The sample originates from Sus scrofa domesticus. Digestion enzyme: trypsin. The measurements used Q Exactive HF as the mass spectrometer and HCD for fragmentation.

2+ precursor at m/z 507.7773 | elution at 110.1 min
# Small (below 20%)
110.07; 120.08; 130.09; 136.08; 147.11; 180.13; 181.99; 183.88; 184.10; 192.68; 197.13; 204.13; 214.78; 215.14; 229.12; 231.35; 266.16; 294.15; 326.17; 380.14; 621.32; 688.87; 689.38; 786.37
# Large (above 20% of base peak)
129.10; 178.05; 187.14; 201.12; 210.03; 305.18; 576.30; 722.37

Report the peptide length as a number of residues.
10 amino acid residues.

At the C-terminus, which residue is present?
K = lysine.

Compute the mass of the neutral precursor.
1013.540 Da [(m/z − 1.00728) × 2].

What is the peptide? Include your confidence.
(pyro)-QITLGDVTGK, probability 99%

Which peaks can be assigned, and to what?
129.10 y1-H2O, 130.09 y1-NH3, 147.11 y1, 197.13 a2, 204.13 y2, 305.18 y3, 326.17 b3, 576.30 y6, 689.38 y7

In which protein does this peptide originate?
Phosphatidylinositol-glycan-specific phospholipase D (GPLD1, A0A8D0PKC0), residues 831 to 840; the same sequence is also encoded elsewhere (other genes: 29).

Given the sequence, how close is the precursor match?
Theory gives m/z 507.7769; the error is then +0.7 ppm.

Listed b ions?
b3.

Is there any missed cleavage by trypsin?
No missed cleavages.